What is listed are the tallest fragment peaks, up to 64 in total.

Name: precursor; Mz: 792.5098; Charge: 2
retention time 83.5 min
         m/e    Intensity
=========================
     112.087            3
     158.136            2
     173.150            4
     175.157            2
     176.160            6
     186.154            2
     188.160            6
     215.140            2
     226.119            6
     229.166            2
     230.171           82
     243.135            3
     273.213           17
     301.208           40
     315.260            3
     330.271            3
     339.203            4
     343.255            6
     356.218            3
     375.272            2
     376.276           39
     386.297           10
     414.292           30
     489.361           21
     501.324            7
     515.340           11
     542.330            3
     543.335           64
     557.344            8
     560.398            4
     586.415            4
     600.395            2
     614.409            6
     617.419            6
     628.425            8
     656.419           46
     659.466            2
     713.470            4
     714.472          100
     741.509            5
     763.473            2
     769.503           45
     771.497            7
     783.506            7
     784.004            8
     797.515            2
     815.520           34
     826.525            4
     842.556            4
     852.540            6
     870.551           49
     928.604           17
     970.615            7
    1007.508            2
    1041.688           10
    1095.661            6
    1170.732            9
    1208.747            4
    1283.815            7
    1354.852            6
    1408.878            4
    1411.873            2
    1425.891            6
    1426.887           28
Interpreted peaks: internal LT (215.140); internal PQ (226.119); whole tag (230.171); internal LE (243.135); a1+ (273.213); b1+ (301.208); internal PQL (339.203); internal LEL (356.218); y1+ (376.276); a2+ (386.297); b2+ (414.292); y2+ (489.361); a3+ (515.340); b3+ (543.335); y3-NH3+ (600.395); y3+ (617.419); a4+ (628.425); b4+ (656.419); y4+ (714.472); a5+ (741.509); b5+ (769.503); p-H2O++ (783.506); p-NH3++ (784.004); y5-H2O+ (797.515); y5+ (815.520); a6+ (842.556); b6-H2O+ (852.540); b6+ (870.551); y6+ (928.604); y7+ (1041.688); b8+ (1095.661); y8+ (1170.732); b9+ (1208.747); y9+ (1283.815)
Putative peptide: (tmt)-ALELLTPQLK(tmt) (very strong)
Modified residues: a TMT 6/10/11-plex tag on the N-terminus and a TMT 6/10/11-plex tag on K10 | Formula: C68[13C]8H132N14[15N]2O19 | Mass error: -0.8 ppm | Explained intensity: 83% | Bonds covered: 9 of 9 | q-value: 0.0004 | Precursor neutral mass: 1583.005 Da

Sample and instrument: Sample source (organism): Synechococcus elongatus PCC 7942 = FACHB-805. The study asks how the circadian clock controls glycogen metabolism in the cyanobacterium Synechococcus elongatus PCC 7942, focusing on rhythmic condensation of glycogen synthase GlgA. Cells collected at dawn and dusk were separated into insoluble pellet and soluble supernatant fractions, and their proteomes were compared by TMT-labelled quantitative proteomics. Digested with trypsin. Acquired on Orbitrap Fusion Lumos with HCD.